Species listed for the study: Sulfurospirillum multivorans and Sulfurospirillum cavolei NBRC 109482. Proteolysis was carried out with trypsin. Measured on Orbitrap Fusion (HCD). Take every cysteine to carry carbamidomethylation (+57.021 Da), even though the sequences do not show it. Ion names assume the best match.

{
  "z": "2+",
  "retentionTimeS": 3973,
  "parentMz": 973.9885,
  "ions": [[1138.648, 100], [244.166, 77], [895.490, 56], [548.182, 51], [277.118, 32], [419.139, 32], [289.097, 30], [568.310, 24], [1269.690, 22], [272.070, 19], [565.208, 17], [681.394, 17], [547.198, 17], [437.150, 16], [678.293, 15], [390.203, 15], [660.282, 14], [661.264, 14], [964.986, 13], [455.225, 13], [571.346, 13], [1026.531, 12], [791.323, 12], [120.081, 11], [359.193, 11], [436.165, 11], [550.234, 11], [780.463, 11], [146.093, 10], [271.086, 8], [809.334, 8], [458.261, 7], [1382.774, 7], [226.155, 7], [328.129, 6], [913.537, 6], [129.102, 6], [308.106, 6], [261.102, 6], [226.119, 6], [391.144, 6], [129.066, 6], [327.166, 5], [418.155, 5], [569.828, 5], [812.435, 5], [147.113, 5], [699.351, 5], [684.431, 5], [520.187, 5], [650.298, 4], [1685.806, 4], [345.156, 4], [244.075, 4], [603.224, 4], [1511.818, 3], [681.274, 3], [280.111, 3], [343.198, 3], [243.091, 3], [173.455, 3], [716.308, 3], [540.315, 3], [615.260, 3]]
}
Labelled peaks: 147.11 (y1), 244.17 (y2), 359.19 (y3), 458.26 (y4), 571.35 (y5), 684.43 (y6), 913.54 (y8), 1138.65 (y10), 569.83 (y10(2+)), 1269.69 (y11), 1382.77 (y12), 1511.82 (y13), 289.10 (b2), 436.17 (b3), 565.21 (b4), 678.29 (b5), 809.33 (b6), 129.10 (y1-H2O), 226.16 (y2-H2O), 271.09 (b2-H2O), 272.07 (b2-NH3), 418.16 (b3-H2O), 419.14 (b3-NH3), 547.20 (b4-H2O), 548.18 (b4-NH3), 660.28 (b5-H2O), 661.26 (b5-NH3), 791.32 (b6-H2O), 1685.81 (b14-H2O), 261.10 (a2), 650.30 (a5), 964.99 (p-H2O(2+)), 226.12 (internal PQ), 277.12 (internal FE), 280.11 (internal CF-CO), 308.11 (internal CF), 327.17 (internal PQT), 343.20 (internal TQI), 390.20 (internal FEL), 437.15 (internal CFE), 455.23 (internal PQTQ), 550.23 (internal CFEL), 568.31 (internal PQTQI), 681.39 (internal PQTQII), 120.08 (imm. F)
Best hit: QCFELMPQTQIIVDPK
Confidence: confident, 99%
PTMs: only the fixed ones
Molecular formula: C86H139N21O26S2
Backbone bonds with an ion: 12 of 15
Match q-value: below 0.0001
Source protein: Hydrogenase-4 component G, large subunit (hyfG, A0AA86ANG5)
Residues: 453-468
Protein's organism: Sulfurospirillum multivorans
Precursor neutral mass: 1945.962 Da